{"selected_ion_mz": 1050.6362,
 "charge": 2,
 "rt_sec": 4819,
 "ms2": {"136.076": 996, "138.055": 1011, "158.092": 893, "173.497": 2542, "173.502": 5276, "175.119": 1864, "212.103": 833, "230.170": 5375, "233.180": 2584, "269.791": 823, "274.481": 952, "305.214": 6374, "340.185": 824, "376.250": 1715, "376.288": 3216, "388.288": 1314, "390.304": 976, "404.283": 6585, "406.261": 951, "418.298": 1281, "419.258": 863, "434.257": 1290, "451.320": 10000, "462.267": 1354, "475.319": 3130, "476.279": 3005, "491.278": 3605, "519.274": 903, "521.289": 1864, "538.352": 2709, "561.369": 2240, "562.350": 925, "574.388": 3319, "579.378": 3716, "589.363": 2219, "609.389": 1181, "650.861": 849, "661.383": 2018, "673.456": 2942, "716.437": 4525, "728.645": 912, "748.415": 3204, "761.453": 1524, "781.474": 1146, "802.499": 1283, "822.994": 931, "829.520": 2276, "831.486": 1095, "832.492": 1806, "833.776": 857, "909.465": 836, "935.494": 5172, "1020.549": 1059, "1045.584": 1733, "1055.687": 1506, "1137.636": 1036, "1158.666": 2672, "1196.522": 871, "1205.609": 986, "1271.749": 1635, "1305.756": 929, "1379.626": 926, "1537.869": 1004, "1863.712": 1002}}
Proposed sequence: (+304.21)-VAVVEQDLIIHQK(+304.21) (99%)
PTMs: a TMTpro tag on the N-terminus and a TMTpro tag on K13
Monoisotopic mass: 2099.2600 Da
Precursor error: -1.0 ppm
Share of listed intensity explained: 44%
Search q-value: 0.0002
Residues whose order the peaks leave open: Q6-D7
Marked peaks: tag ion 305.214, a1 376.288, b1 404.283, y1 451.320, b2 475.319, y2-H2O 561.369, y2-NH3 562.350, b3 574.388, y2 579.378, b4 673.456, y3 716.437, b11++ 761.453, b5 802.499, y4 829.520, b7 1045.584, y6 1055.687, b8 1158.666, b9 1271.749

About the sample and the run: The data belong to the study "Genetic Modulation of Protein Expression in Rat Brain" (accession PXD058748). The sample originates from Rattus norvegicus. Sample details: material: whole brain. Digested with trypsin. Tandem mass spectra were obtained on Orbitrap Fusion by means of HCD fragmentation.